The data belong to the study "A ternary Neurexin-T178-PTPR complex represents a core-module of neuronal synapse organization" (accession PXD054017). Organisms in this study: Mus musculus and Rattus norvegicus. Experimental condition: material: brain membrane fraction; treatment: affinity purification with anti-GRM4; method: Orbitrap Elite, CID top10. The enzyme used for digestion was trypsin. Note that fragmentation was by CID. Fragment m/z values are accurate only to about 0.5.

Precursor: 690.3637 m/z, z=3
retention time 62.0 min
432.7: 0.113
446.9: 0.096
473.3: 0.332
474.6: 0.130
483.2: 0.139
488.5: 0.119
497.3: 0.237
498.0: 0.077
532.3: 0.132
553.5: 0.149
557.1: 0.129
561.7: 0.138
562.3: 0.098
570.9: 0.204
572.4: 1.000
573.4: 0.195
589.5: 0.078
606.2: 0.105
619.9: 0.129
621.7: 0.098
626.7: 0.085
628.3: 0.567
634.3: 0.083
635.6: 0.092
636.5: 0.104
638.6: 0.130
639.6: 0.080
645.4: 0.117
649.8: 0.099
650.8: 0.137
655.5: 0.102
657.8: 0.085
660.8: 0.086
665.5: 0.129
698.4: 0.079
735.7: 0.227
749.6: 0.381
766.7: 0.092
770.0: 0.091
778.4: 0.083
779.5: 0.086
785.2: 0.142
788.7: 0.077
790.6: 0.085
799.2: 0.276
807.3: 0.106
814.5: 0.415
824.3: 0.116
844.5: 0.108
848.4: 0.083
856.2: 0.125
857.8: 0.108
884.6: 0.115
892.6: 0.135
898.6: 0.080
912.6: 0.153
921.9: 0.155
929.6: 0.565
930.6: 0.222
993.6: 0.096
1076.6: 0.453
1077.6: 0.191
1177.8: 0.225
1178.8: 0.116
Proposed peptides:
1. NIK[Formyl]HSGNITFDEIVNIAR (low)
2. NIKHS[Formyl]GNITFDEIVNIAR (very low)
3. [Formyl]-NIKHSGNITFDEIVNIAR (very low)
From protein: Large ribosomal subunit protein uL11 (Rpl12, P35979)
Position in protein: 97-114
Taxon: Mus musculus
Measured neutral mass: 2068.069 Da
Interpreted peaks, assuming the first: [(446.9, "b8 2+"), (473.3, "y4"), (497.3, "b9 2+"), (570.9, "b10 2+"), (572.4, "y5"), (573.4, "y5 isotope"), (589.5, "y10 2+"), (628.3, "b11 2+"), (665.5, "b6"), (749.6, "b13 2+"), (779.5, "b7"), (799.2, "b14 2+"), (814.5, "y7"), (856.2, "b15 2+"), (892.6, "b8"), (929.6, "y8"), (930.6, "y8 isotope"), (993.6, "b9"), (1076.6, "y9"), (1077.6, "y9 isotope")]